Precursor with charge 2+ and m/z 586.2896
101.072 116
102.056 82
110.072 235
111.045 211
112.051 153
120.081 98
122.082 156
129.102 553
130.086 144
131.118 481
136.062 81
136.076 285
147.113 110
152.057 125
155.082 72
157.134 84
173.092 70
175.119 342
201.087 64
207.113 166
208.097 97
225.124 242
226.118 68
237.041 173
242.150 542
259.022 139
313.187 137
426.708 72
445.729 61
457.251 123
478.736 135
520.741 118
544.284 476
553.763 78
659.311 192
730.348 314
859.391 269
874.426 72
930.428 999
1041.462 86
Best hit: LQAEADSGPQR
Est. probability: 99%
Mods: none
Elemental formula: C47H78N16O19
Mass error: +1.5 ppm
Bonds covered: 7 of 10
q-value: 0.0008
Residues the ladder does not order: L1-Q2, G8-Q10
Ion assignments: 101.072 (imm. Q) | 102.056 (imm. E) | 155.082 (int GP) | 173.092 (int AE-CO) | 175.119 (y1) | 201.087 (int AE) | 225.124 (b2-NH3) | 226.118 (int PQ) | 242.150 (b2) | 313.187 (b3) | 457.251 (y4) | 520.741 (y10-H2O++) | 544.284 (y5) | 659.311 (y6) | 730.348 (y7) | 859.391 (y8) | 930.428 (y9) | 1041.462 (y10-NH3)

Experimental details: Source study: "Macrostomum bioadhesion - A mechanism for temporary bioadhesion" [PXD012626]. The sample was obtained from Macrostomum lignano. Sample details: strain: DV1. Proteins were proteolysed with trypsin. The spectra come from Q Exactive, and fragmentation was by HCD.